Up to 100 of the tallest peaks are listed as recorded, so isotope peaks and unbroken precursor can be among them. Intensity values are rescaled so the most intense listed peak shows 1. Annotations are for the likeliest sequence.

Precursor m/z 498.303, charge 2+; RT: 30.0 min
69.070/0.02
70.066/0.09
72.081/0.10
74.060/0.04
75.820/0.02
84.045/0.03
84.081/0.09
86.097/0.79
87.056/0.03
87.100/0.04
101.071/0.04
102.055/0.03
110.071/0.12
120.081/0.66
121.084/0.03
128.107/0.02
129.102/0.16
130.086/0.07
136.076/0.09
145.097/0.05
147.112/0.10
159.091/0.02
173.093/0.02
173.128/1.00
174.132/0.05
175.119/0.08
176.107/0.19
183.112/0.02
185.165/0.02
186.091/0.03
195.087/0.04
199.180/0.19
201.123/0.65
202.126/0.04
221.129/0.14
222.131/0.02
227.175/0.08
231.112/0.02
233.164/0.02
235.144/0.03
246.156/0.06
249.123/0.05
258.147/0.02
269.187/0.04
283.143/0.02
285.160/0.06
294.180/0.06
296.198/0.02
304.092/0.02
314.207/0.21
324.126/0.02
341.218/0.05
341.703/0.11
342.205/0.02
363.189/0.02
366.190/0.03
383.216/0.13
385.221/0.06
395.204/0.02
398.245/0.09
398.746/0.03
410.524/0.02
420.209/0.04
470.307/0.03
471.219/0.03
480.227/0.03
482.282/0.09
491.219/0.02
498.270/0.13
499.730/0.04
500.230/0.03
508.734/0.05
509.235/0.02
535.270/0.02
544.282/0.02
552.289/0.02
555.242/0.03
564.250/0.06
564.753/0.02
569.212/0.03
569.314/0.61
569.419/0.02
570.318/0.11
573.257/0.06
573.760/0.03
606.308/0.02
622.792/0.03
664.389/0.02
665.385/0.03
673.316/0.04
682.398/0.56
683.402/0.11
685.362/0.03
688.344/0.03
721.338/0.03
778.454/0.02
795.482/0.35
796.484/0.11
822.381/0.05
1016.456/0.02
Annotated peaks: 175.119 = y1 | 246.156 = y2 | 383.216 = y3 | 482.282 = y4 | 569.314 = y5 | 285.160 = y5++ | 682.398 = y6 | 341.703 = y6++ | 795.482 = y7 | 398.245 = y7++ | 201.123 = b2 | 314.207 = b3 | 366.190 = y3-NH3 | 552.289 = y5-NH3 | 664.389 = y6-H2O | 778.454 = y7-NH3 | 183.112 = b2-H2O | 296.198 = b3-H2O | 173.128 = a2 | 199.180 = internal II-CO | 227.175 = internal II | 395.204 = internal SVHA | 72.081 = imm(V) | 86.097 = imm(L/I) | 110.071 = imm(H) | 87.100 = imm(L/I) isotope | 174.132 = a2 isotope | 202.126 = b2 isotope | 342.205 = y6++ isotope | 398.746 = y7++ isotope | 570.318 = y5 isotope | 683.402 = y6 isotope | 796.484 = y7 isotope
Sequences that fit:
* SIILSVHAR 0.99
Theoretical neutral mass: 994.5924 Da
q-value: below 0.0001
Neutral mass: 994.591 Da
Residues whose order the peaks leave open: S1-I2

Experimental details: Organism(s): Maribacter sp. MAR_2009_72. Digest: trypsin. The measurements used Q Exactive HF as the mass spectrometer and HCD for fragmentation.